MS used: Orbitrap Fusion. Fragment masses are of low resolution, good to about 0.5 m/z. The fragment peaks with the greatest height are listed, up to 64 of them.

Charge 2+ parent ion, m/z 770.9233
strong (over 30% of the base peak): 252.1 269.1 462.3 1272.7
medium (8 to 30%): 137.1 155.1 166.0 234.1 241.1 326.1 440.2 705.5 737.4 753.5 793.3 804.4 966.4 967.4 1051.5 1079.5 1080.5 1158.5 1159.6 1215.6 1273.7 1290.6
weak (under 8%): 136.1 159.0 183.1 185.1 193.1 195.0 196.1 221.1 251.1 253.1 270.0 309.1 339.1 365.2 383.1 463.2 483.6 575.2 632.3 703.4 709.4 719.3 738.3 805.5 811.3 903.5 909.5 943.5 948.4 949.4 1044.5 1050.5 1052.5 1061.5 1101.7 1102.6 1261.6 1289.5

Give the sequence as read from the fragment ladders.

The precursor, m/z 770.9233 with charge state 2+, has neutral mass 1539.832 Da.

With water plus a proton (19.018) as the starting point, the y ladder from the C-terminus reads:
y ion 155.1: +136.1 = residues not identified by this step
y ion 252.1: +97.0 = P
y ion 462.3: +210.2 = a gap that could be L/I + P
y ion 575.2: +112.9 = L/I
y ion 632.3: +57.1 = G
y ion 703.4: +71.1 = A
y ion 804.4: +101.0 = T
y ion 903.5: +99.1 = V
y ion 1101.7: +198.2 = a gap that could be P + T, or V + V
y ion 1215.6: +113.9 = perhaps N, or G + G
y ion 1272.7: +57.1 = G
Spacing between the final y ion and MH+: 268.1 = a gap that could be H + M

The b-ion series, read from the N-terminus, with a start of 1.007 (one proton):
b2 269.1: +268.1 = a gap that could be H + M
b3 326.1: +57.0 = G
b4 383.1: +57.0 = G
b5 440.2: +57.1 = G
b ion 737.4: +297.2 = a gap that could be C(+57.02) + H
b ion 909.5: +172.1 = a gap that could be A + T, or D + G
b ion 966.4: +56.9 = G
b ion 1079.5: +113.1 = L/I
b ion 1289.5: +210.0 = a gap that could be L/I + P
Gap from the last b ion to MH+ - H2O: 233.3 = residues not identified by this step

Reading, N- to C-terminus: [268.1]GGG[198.2]VTAGL[210.0]P[136.1] (unresolved stretches are given as masses). Read L as L or I.

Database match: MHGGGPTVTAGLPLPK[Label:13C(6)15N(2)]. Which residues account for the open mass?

268.1 = MH (calculated 268.099)
198.2 = PT (calculated 198.100)
210.0 = PL (calculated 210.137)
136.1 = K[Label:13C(6)15N(2)] (calculated 136.109)
Whole peptide: calculated 1539.832 Da, measured 1539.832.

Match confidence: high, 99%
Assignments: y2 = 252.1 | b2 = 269.1 | y14 = 1272.7 | y4 = 462.3 | y15(2+) = 705.5 | y14 iso1 = 1273.7 | b12 = 1079.5 | y2-H2O = 234.1 | y1-H2O = 137.1 | y8 = 804.4 | b12 iso1 = 1080.5 | b3 = 326.1 | y1 = 155.1 | b11 = 966.4 | b13-H2O or y12 = 1158.5 | b8 = 737.4 | a2 = 241.1 | b5 = 440.2 | a12 = 1051.5 | b11 iso1 = 967.4 | y13 = 1215.6 | b14 = 1289.5 | y11 = 1101.7 | b11-H2O = 948.4 | y5 = 575.2 | y4 iso1 = 463.2 | b4 = 383.1 | y6 = 632.3 | b2-H2O = 251.1 | b8 iso1 = 738.3 | b8-H2O = 719.3 | y7 = 703.4 | a8 = 709.4 | a14 = 1261.6 | y11 iso1 = 1102.6 | y8 iso1 = 805.5 | b10 = 909.5 | b3-NH3 = 309.1 | b12-H2O = 1061.5 | y9 = 903.5